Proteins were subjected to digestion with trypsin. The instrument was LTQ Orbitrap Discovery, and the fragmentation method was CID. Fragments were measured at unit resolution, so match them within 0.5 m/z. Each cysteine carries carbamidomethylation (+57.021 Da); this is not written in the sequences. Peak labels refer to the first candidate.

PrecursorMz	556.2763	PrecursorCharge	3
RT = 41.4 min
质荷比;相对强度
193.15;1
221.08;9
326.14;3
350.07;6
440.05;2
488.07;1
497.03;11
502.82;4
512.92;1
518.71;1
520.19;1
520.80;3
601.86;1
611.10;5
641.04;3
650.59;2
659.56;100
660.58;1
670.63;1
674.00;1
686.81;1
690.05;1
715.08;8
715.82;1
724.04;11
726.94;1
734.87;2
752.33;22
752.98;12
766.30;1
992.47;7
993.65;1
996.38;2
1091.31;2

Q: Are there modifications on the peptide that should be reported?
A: Modifications to report: none.

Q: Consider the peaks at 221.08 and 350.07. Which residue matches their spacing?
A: Measured gap 128.99 versus residue mass 129.04: a match to glutamate (E).

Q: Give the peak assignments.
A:
y11++ 659.56
y12++ 724.04
y8++ 497.03
b2 221.08
y12-H2O++ 715.08
y8 992.47
b3 350.07
y10++ 611.10
y8 iso1 993.65

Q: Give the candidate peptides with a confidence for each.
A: YGEPEVPESAFWKK 0.99

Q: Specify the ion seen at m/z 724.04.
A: Identity of m/z 724.04: y12++ - the last 12 residues (EPEVPESAFWKK), charge 2+.